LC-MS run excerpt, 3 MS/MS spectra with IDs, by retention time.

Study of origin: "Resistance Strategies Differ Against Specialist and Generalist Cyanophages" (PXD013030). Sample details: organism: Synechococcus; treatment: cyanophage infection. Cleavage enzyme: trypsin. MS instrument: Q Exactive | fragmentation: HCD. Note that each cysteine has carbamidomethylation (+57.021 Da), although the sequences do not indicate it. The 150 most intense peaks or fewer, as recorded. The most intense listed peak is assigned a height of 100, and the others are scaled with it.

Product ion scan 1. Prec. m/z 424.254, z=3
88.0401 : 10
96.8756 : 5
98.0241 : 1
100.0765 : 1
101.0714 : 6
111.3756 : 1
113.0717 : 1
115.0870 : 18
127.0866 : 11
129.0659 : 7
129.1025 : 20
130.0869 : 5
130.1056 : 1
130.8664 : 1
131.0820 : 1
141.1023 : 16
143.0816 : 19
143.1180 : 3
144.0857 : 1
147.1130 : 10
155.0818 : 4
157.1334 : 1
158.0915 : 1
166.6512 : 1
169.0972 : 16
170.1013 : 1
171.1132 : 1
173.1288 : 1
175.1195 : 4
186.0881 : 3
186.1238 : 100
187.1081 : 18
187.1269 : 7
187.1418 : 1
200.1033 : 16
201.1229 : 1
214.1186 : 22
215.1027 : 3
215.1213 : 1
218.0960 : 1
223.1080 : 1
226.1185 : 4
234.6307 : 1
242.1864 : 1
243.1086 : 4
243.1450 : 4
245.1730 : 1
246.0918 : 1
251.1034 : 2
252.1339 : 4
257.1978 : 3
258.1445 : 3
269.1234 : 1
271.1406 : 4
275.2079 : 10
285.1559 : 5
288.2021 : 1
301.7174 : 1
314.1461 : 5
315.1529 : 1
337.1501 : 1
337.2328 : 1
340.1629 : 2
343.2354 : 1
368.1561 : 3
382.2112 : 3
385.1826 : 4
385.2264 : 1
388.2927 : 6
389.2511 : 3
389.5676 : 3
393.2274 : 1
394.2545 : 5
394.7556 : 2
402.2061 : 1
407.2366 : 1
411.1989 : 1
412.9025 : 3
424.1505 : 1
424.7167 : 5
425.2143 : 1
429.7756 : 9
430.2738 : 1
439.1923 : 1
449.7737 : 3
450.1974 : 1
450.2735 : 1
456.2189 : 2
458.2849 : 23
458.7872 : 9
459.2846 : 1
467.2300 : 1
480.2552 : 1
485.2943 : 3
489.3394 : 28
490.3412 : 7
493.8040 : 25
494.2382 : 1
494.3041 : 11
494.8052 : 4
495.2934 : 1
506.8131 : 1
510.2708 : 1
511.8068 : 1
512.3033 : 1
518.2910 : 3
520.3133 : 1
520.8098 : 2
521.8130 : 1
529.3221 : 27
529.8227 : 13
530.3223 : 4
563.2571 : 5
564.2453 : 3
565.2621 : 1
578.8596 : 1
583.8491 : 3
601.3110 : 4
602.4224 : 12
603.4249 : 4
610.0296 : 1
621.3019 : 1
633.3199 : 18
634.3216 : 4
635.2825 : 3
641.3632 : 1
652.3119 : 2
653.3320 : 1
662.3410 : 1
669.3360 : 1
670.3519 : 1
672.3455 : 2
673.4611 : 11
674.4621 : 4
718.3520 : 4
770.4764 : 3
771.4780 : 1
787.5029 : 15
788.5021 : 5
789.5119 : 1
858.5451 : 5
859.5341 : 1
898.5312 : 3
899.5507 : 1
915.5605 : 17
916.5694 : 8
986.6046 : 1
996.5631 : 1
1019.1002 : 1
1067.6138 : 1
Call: NVAAGANAITLKK
Posterior probability: 99%
PTMs: none
Ions assigned:
- int(AG-CO), 101.0714
- int(AA-CO), 115.0870
- int(AG), 129.0659
- y1-H2O, 129.1025
- y1-NH3, 130.0869
- y1-H2O isotope, 130.1056
- int(AA), 143.0816
- int(VA-CO), 143.1180
- int(AA) isotope, 144.0857
- y1, 147.1130
- int(AN-CO), 158.0915
- int(VA), 171.1132
- int(AN), 186.0881
- a2, 186.1238
- a2 isotope, 187.1269
- int(AAG), 200.1033
- b2, 214.1186
- b2 isotope, 215.1213
- int(LK), 242.1864
- int(GAN), 243.1086
- y4++, 245.1730
- y2-H2O, 257.1978
- int(AAGA), 271.1406
- y2, 275.2079
- b3, 285.1559
- y5++, 301.7174
- int(AGAN), 314.1461
- int(AGAN) isotope, 315.1529
- y6++, 337.2328
- int(TLK), 343.2354
- y3, 388.2927
- y7++, 394.2545
- y7++ isotope, 394.7556
- y8++, 429.7756
- y8++ isotope, 430.2738
- y9-NH3++, 449.7737
- y9-NH3++ isotope, 450.2735
- y9++, 458.2849
- y9++ isotope, 458.7872
- y9++ 2nd isotope, 459.2846
- b6-NH3, 467.2300
- y10-NH3++, 485.2943
- y4, 489.3394
- y4 isotope, 490.3412
- y10++, 493.8040
- y10++ isotope, 494.3041
- y10++ 2nd isotope, 494.8052
- y11-H2O++, 520.3133
- y11-NH3++, 520.8098
- y11++, 529.3221
- y11++ isotope, 529.8227
- y11++ 2nd isotope, 530.3223
- y12++, 578.8596
- y5, 602.4224
- y5 isotope, 603.4249
- b8-NH3, 652.3119
- b8, 669.3360
- y6, 673.4611
- y6 isotope, 674.4621
- y7-NH3, 770.4764
- y7-NH3 isotope, 771.4780
- y7, 787.5029
- y7 isotope, 788.5021
- y7 2nd isotope, 789.5119
- y8, 858.5451
- y9-NH3, 898.5312
- y9, 915.5605
- y9 isotope, 916.5694
- y10, 986.6046

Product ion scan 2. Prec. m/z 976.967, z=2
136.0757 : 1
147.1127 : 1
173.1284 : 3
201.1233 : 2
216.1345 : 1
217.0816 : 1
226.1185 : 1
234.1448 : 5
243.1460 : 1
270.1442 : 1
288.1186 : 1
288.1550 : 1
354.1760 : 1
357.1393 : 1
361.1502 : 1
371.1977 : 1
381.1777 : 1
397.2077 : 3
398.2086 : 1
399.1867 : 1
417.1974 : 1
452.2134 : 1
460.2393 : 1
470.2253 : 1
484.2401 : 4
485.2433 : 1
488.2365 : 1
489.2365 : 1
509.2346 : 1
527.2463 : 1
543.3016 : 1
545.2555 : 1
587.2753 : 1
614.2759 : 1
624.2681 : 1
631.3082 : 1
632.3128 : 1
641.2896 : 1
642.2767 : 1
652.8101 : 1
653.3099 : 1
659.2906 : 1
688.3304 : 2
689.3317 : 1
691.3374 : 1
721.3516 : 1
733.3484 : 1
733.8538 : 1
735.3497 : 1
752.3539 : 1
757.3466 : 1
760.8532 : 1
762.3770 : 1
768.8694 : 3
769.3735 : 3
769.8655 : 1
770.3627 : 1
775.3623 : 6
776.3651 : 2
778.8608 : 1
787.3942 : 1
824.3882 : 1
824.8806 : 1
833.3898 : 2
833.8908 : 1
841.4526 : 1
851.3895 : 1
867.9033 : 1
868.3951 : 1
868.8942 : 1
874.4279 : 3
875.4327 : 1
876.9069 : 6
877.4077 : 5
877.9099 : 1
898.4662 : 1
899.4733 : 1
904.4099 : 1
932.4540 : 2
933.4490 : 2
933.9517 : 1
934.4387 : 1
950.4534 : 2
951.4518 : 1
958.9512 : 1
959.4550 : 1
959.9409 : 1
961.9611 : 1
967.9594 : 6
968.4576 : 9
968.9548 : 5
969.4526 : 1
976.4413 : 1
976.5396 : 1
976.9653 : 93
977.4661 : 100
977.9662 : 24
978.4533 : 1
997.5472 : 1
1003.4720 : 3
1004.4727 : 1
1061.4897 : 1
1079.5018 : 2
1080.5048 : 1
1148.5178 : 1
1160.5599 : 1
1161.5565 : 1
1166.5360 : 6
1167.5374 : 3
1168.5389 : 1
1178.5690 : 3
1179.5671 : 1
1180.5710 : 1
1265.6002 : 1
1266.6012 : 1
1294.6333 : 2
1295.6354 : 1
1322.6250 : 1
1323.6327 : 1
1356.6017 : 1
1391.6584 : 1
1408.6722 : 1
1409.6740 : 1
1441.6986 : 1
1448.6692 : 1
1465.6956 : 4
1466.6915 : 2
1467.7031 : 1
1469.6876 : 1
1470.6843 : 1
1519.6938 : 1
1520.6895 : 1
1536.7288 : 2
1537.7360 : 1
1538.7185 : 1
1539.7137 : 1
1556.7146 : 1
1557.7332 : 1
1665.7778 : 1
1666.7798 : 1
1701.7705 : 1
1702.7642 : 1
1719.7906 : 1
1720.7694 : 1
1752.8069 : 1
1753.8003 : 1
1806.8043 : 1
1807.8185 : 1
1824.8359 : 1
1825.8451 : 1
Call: SLSEAGNKYEVSGFSYSK
Posterior probability: 99%
PTMs: none
Ions assigned:
- immonium Y, 136.0757
- y1, 147.1127
- a2, 173.1284
- b2, 201.1233
- y2-H2O, 216.1345
- int(SE), 217.0816
- y2, 234.1448
- int(NK), 243.1460
- b3-H2O, 270.1442
- int(SEA), 288.1186
- b3, 288.1550
- y3, 397.2077
- y3 isotope, 398.2086
- b4-H2O, 399.1867
- b4, 417.1974
- a5, 460.2393
- b5-H2O, 470.2253
- y4, 484.2401
- y4 isotope, 485.2433
- b5, 488.2365
- b5 isotope, 489.2365
- b6-H2O, 527.2463
- b6, 545.2555
- y5-NH3, 614.2759
- y5, 631.3082
- y5 isotope, 632.3128
- b7-H2O, 641.2896
- b7-NH3, 642.2767
- b13-H2O++, 652.8101
- b13-H2O++ isotope, 653.3099
- y6, 688.3304
- y6 isotope, 689.3317
- y13++, 733.3484
- y13++ isotope, 733.8538
- b14++, 735.3497
- y7-H2O, 757.3466
- y14++, 768.8694
- y14++ isotope, 769.3735
- y7, 775.3623
- y7 isotope, 776.3651
- b15++, 778.8608
- b8, 787.3942
- y15-H2O++, 824.3882
- y15++, 833.3898
- y15++ isotope, 833.8908
- b16-H2O++, 851.3895
- y16-H2O++, 867.9033
- y16-NH3++, 868.3951
- y16-NH3++ isotope, 868.8942
- y8, 874.4279
- y8 isotope, 875.4327
- y16++, 876.9069
- y16++ isotope, 877.4077
- y16++ 2nd isotope, 877.9099
- b9-H2O, 932.4540
- y17++, 933.4490
- y17++ isotope, 933.9517
- b9, 950.4534
- b9 isotope, 951.4518
- p-H2O++, 967.9594
- p-NH3++, 968.4576
- p-NH3++ isotope, 968.9548
- p-NH3++ 2nd isotope, 969.4526
- p++, 976.9653
- p++ isotope, 977.4661
- p++ 2nd isotope, 977.9662
- y9, 1003.4720
- y9 isotope, 1004.4727
- b10-H2O, 1061.4897
- b10, 1079.5018
- b10 isotope, 1080.5048
- y10-H2O, 1148.5178
- b11-H2O, 1160.5599
- y10, 1166.5360
- y10 isotope, 1167.5374
- y10 2nd isotope, 1168.5389
- b11, 1178.5690
- b11 isotope, 1179.5671
- b11 2nd isotope, 1180.5710
- b12, 1265.6002
- b12 isotope, 1266.6012
- y11, 1294.6333
- y11 isotope, 1295.6354
- b13, 1322.6250
- b13 isotope, 1323.6327
- y12-NH3, 1391.6584
- y12, 1408.6722
- y12 isotope, 1409.6740
- a14, 1441.6986
- y13-NH3, 1448.6692
- y13, 1465.6956
- y13 isotope, 1466.6915
- y13 2nd isotope, 1467.7031
- b14, 1469.6876
- b14 isotope, 1470.6843
- y14-NH3, 1519.6938
- y14-NH3 isotope, 1520.6895
- y14, 1536.7288
- y14 isotope, 1537.7360
- b15-H2O, 1538.7185
- b15-H2O isotope, 1539.7137
- b15, 1556.7146
- y15, 1665.7778
- y15 isotope, 1666.7798
- b16-H2O, 1701.7705
- b16-NH3, 1702.7642
- b16, 1719.7906
- y16, 1752.8069
- y16 isotope, 1753.8003
- b17, 1806.8043
- b17 isotope, 1807.8185

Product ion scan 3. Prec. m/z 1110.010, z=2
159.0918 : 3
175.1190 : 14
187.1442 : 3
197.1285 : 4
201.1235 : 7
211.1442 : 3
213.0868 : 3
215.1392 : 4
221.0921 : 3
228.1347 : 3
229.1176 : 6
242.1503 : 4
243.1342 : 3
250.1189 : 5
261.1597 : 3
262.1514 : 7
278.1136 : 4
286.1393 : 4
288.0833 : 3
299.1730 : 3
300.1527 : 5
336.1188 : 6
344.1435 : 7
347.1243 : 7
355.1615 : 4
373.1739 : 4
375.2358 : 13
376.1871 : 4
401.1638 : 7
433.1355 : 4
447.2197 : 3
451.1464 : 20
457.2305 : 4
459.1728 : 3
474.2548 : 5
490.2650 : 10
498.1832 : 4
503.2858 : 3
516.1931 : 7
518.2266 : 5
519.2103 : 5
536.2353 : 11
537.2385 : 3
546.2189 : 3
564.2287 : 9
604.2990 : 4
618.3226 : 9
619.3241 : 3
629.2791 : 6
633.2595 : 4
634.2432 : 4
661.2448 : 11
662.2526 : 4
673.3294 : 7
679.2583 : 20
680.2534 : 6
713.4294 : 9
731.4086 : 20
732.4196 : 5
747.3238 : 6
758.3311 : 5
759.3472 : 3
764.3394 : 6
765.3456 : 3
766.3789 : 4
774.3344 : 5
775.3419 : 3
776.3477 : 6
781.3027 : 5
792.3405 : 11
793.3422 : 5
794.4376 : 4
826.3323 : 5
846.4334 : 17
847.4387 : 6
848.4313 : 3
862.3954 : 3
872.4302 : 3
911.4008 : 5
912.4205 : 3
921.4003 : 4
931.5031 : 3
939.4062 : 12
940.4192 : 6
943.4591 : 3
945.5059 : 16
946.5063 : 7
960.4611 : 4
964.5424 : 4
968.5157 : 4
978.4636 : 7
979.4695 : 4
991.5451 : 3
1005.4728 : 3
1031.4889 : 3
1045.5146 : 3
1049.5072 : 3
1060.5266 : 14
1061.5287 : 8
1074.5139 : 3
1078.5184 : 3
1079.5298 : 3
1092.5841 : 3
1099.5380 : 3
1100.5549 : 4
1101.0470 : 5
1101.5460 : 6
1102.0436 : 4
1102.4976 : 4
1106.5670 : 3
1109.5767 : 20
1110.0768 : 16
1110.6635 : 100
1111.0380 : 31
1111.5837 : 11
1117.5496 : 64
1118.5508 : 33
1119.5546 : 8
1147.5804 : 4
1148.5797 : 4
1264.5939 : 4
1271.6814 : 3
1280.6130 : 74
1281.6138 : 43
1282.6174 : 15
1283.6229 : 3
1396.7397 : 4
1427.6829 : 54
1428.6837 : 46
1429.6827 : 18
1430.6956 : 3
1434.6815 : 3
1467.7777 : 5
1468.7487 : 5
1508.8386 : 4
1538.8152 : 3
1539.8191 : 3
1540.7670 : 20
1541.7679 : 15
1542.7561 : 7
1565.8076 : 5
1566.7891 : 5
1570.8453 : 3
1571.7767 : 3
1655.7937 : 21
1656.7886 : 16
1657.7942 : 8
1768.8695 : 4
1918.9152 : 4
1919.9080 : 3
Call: YGDDLDLFYGDVDLQDLSR
Posterior probability: 99%
PTMs: none
Ions assigned:
- y1, 175.1190
- int(LS), 201.1235
- b2, 221.0921
- int(DL), 229.1176
- int(LQ), 242.1503
- int(LF), 261.1597
- y2, 262.1514
- int(GDD), 288.0833
- b3, 336.1188
- int(DDL), 344.1435
- y3, 375.2358
- int(DLF), 376.1871
- b4-H2O, 433.1355
- b4, 451.1464
- int(DLDL), 457.2305
- int(DDLD), 459.1728
- y4, 490.2650
- a5, 536.2353
- a5 isotope, 537.2385
- b5-H2O, 546.2189
- b5, 564.2287
- y5, 618.3226
- y5 isotope, 619.3241
- b6-H2O, 661.2448
- b6-H2O isotope, 662.2526
- b6, 679.2583
- y6, 731.4086
- b7-H2O, 774.3344
- b7-H2O isotope, 775.3419
- b7, 792.3405
- b7 isotope, 793.3422
- y7, 846.4334
- y7 isotope, 847.4387
- b8-H2O, 921.4003
- b8, 939.4062
- y8, 945.5059
- y8 isotope, 946.5063
- y9, 1060.5266
- y9 isotope, 1061.5287
- y10-H2O, 1099.5380
- y10, 1117.5496
- y10 isotope, 1118.5508
- y10 2nd isotope, 1119.5546
- y11, 1280.6130
- y11 isotope, 1281.6138
- y11 2nd isotope, 1282.6174
- y11 3rd isotope, 1283.6229
- y12, 1427.6829
- y12 isotope, 1428.6837
- y12 2nd isotope, 1429.6827
- y12 3rd isotope, 1430.6956
- y13, 1540.7670
- y13 isotope, 1541.7679
- y14, 1655.7937
- y14 isotope, 1656.7886
- y14 2nd isotope, 1657.7942
- y15, 1768.8695